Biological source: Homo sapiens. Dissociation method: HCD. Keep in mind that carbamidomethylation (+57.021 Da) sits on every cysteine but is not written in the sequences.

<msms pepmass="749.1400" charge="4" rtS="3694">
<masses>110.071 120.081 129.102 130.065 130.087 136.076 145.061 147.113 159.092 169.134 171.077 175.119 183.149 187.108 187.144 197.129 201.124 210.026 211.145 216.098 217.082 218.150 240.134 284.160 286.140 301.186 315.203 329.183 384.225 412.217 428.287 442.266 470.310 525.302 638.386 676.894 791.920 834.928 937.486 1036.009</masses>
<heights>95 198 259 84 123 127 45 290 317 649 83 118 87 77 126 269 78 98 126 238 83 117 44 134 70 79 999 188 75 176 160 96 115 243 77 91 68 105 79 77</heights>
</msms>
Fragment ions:
  147.113 y1 +K
  218.150 y2 +A
  315.203 y3 +P
  428.287 y4 +I
  834.928 y15 2+
  1036.009 y18 2+ +TDW
  286.140 b3 +GDI
  129.102 y1-H2O
  130.087 y1-NH3
  201.124 y2-NH3
  145.061 a2
  216.098 internal SGA
  284.160 internal PVS
  329.183 internal SGAL
  412.217 internal PVSGA
  525.302 internal PVSGAL
  110.071 Imm-H
  159.092 Imm-W
Peptide matches:
  GDIPVSGALLTDWSDDTMKELHLAIPAK, probability 90%
Mods: none
Formula: C133H213N33O43S
Calculated mass: 2992.5216 Da
Precursor error: +3.1 ppm
Explained intensity: 57%
Measured neutral mass: 2992.531 Da
Residues the ladder does not order: G1-I3, P4-L10, T11-W13, S14-A24